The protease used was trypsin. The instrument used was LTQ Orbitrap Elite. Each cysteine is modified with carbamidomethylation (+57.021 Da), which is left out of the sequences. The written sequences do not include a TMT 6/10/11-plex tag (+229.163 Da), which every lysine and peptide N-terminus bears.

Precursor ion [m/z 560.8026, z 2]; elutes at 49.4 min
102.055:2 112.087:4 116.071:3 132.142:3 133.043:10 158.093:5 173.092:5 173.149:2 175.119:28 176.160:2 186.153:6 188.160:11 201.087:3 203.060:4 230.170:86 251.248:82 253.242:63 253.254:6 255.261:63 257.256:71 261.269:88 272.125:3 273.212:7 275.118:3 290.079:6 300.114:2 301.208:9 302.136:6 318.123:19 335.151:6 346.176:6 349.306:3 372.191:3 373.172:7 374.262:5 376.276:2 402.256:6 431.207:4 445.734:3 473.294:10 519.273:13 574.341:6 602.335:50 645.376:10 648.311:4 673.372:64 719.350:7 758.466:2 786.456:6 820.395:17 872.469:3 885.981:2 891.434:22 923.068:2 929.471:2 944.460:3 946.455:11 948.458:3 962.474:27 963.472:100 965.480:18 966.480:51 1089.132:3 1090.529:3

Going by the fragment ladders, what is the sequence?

With a charge of 2+, the precursor at m/z 560.8026 amounts to 1119.591 Da as a neutral molecule.

y series (read from the C-terminus; start 19.018, water plus a proton):
y1 175.119: +156.101 = R
y2 335.151: +160.032 = C(+57.02)
y4 519.273: +184.122 = maybe A + L/I; order not shown
y5 648.311: +129.038 = E
y6 719.350: +71.039 = A
y7 820.395: +101.045 = T
What remains between the final y ion and the whole peptide (MH+)? 300.20 = A with the terminal +229.16

In the b series, reading runs from the N-terminus and begins at a proton (1.007):
b1 301.208: +300.201 = A with the terminal +229.16
b2 402.256: +101.048 = T
b3 473.294: +71.038 = A
b4 602.335: +129.041 = E
b5 673.372: +71.037 = A
b6 786.456: +113.084 = L/I
Spacing between the final b ion and MH+ minus water: 316.13 = maybe C(+57.02) + R; order not shown

The spectrum matches ATAEAICR, whose calculated mass is 1119.591 Da. Note that the steps do not separate L from I.

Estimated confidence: 99%
Ion assignments:
| m/z | ion |
|---|---|
| 102.055 | immonium E |
| 112.087 | immonium R-NH3 |
| 133.043 | immonium C(cam) |
| 158.093 | y(1)-NH3 |
| 175.119 | y(1) |
| 230.170 | whole tag |
| 272.125 | int AEA |
| 273.212 | a(1) |
| 301.208 | b(1) |
| 302.136 | int TAE |
| 318.123 | y(2)-NH3 |
| 335.151 | y(2) |
| 373.172 | int TAEA |
| 374.262 | a(2) |
| 402.256 | b(2) |
| 431.207 | y(3)-NH3 |
| 473.294 | b(3) |
| 519.273 | y(4) |
| 574.341 | a(4) |
| 602.335 | b(4) |
| 645.376 | a(5) |
| 648.311 | y(5) |
| 673.372 | b(5) |
| 719.350 | y(6) |
| 758.466 | a(6) |
| 786.456 | b(6) |
| 820.395 | y(7) |